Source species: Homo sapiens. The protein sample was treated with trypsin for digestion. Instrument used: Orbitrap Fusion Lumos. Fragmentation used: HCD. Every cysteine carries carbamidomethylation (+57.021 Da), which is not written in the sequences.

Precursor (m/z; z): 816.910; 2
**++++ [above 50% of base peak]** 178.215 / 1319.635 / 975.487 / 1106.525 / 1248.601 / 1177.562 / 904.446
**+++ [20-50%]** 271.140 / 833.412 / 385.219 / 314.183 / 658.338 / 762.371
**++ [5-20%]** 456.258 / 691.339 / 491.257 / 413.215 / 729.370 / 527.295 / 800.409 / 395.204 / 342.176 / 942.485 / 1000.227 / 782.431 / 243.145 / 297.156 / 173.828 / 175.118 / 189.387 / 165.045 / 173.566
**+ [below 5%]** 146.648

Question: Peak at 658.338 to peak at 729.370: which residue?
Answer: The observed gap, 71.032, agrees with the residue mass of alanine (A), 71.037.

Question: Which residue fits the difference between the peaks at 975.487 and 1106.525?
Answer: Delta = 131.038; match: methionine (M) (residue mass 131.040).

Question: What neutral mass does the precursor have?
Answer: It is 1631.805 Da, since (m/z − 1.00728) × 2 gives that value.

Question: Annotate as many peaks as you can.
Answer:
1319.635	y14
975.487	y10
1106.525	y11
1248.601	y13
1177.562	y12
904.446	y9
833.412	y8
385.219	b3
314.183	b2
658.338	b6
762.371	y7
456.258	b4
691.339	y6
491.257	y4
729.370	b7
527.295	b5
800.409	b8
942.485	b10
297.156	b2-NH3
175.118	y1

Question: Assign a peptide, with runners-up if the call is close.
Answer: AK[GG]AAAMAAAAAETSQR
Conf.: near certain, 99%
Not ruled out: n/a

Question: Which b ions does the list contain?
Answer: b2, b3, b4, b5, b6, b7, b8 and b10.

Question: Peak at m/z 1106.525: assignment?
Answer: It is y11 at m/z 1106.525: the last 11 residues (MAAAAAETSQR), charge 1+.